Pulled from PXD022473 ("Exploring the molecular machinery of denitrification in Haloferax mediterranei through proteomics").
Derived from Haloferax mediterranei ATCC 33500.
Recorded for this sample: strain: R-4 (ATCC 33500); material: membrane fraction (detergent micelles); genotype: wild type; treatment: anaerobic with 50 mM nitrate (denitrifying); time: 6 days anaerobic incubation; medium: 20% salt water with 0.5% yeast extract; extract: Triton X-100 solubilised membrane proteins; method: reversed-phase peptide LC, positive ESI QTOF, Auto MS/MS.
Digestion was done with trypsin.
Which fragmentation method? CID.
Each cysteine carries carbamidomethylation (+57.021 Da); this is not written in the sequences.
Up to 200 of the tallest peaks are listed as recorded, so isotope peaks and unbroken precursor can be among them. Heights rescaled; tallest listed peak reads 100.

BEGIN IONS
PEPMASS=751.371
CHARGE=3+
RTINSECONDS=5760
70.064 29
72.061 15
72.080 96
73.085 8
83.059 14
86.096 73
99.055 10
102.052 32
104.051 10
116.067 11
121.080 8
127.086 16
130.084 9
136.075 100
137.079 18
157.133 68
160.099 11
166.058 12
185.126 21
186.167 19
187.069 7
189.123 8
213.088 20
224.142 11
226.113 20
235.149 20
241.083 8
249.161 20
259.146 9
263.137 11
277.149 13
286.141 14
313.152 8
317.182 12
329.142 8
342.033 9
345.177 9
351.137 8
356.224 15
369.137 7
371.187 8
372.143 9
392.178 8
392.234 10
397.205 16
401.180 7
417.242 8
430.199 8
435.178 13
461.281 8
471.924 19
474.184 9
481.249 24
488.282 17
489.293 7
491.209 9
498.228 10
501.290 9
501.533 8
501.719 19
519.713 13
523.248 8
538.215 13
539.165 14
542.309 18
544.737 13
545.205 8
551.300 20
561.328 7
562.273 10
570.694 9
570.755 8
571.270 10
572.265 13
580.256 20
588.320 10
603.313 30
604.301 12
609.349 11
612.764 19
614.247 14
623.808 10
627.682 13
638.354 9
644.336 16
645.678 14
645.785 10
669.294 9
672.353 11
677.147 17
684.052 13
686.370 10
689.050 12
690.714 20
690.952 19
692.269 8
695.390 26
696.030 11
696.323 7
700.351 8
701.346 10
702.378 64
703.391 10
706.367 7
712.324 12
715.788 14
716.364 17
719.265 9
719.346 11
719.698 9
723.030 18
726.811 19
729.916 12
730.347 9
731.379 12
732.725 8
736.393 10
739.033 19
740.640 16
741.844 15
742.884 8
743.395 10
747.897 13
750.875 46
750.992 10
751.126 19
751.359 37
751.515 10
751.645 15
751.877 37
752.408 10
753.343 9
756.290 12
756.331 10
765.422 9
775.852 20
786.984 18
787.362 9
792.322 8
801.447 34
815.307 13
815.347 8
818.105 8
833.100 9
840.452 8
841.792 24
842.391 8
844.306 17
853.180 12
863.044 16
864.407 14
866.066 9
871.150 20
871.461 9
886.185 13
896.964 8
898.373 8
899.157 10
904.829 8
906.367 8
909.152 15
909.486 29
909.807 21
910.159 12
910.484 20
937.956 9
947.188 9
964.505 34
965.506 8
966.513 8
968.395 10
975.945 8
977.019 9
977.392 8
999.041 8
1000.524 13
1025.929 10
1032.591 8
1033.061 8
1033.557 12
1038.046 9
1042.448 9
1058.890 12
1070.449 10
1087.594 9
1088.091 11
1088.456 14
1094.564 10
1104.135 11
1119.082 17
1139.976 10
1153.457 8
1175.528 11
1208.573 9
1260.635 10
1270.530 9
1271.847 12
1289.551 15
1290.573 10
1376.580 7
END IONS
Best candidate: AIADAESETEAAEYVVDAIER
Match probability: 90%
Mods: none
Chemical formula: C95H150N24O39
Explained intensity: 24%
Bond coverage: 10 of 20
Protein match: Uncharacterized protein (HFX_2107, I3R6D8)
Residues: 43-63
Protein's organism: Haloferax mediterranei
Measured neutral mass: 2251.091 Da
Residues whose order the peaks leave open: A1-I2, A3-D4, A5-E6, S7-A11, A12-E13, I19-R21
Fragment annotation: 72.080 -> V immonium, 73.085 -> V immonium 13C, 86.096 -> L/I immonium, 136.075 -> Y immonium, 137.079 -> Y immonium 13C, 157.133 -> a2, 185.126 -> b2, 286.141 -> internal VDA, 371.187 -> b4, 392.178 -> internal EYV, 417.242 -> y3, 488.282 -> y4, 571.270 -> b6, 603.313 -> y5, 702.378 -> y6, 751.359 -> precursor^3, 801.447 -> y7, 964.505 -> y8, 965.506 -> y8 13C, 966.513 -> y8 13C2, 1070.449 -> b11-H2O, 1088.456 -> b11, 1270.530 -> b13-H2O